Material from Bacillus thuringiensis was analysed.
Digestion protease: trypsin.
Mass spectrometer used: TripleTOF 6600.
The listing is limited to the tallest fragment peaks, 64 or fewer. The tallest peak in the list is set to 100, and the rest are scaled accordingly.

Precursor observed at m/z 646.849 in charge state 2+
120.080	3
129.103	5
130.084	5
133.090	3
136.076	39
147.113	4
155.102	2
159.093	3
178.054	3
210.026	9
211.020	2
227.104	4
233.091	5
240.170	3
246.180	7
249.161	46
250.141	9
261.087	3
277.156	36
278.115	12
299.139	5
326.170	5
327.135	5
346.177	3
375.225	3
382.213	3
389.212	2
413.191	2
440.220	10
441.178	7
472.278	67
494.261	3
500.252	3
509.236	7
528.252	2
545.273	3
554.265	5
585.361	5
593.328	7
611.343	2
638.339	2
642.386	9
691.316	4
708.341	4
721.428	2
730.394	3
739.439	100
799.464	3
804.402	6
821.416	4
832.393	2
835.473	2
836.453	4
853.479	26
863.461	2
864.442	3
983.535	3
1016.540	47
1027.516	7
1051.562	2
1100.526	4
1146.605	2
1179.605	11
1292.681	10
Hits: {"LYYNPGIPEVK": "99%"}
Calculated monoisotopic mass: 1291.6812 Da
Share of listed intensity explained: 82%
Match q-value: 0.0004
Observed mass: 1291.683 Da
Order taken from the database: none
Peak annotations:
- y7, 739.439
- y4, 472.278
- y9, 1016.540
- a2, 249.161
- imm Y, 136.076
- b2, 277.156
- y8, 853.479
- int(YN), 278.115
- y10, 1179.605
- b3, 440.220
- y6, 642.386
- int(PGIPEV), 593.328
- int(YYN), 441.178
- y2, 246.180
- b7-NH3, 804.402
- y1-NH3, 130.084
- int(PEV), 326.170
- y5, 585.361
- y1-H2O, 129.103
- b4, 554.265
- int(YY-CO), 299.139
- int(YY), 327.135
- y1, 147.113
- b6, 708.341
- b6-NH3, 691.316
- b7, 821.416
- y8-NH3, 836.453
- int(PE), 227.104
- int(PGIPE), 494.261
- y3, 375.225
- y9-NH3++, 500.252
- y7-H2O, 721.428
- y8-H2O, 835.473
- parent-NH3++, 638.339
- b10, 1146.605